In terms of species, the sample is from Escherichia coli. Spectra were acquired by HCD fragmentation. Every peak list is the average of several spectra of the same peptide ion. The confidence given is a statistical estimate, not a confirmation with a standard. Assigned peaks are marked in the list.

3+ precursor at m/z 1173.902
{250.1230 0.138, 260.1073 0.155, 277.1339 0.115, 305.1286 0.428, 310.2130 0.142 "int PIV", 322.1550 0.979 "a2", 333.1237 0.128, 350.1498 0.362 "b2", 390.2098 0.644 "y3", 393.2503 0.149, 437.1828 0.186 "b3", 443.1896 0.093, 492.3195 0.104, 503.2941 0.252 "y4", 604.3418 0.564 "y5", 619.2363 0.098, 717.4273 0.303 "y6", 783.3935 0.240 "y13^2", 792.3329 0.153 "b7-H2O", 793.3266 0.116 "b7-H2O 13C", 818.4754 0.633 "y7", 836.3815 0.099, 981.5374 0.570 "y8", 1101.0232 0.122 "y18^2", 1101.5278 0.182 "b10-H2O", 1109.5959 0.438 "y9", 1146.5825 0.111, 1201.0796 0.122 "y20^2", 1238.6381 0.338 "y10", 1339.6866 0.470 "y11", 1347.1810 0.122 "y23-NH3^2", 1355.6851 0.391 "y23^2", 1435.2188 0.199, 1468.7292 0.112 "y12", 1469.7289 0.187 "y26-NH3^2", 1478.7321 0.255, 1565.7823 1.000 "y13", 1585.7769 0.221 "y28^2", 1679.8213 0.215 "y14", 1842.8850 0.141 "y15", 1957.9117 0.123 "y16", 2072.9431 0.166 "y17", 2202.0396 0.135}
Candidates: {"WYSQSGTPIVTVKDDYNPETEQYTLTISQR": 0.99}
Mods: none
Protein match: Aminopeptidase N (pepN, P04825)
Location: 439-468
Organism: Escherichia coli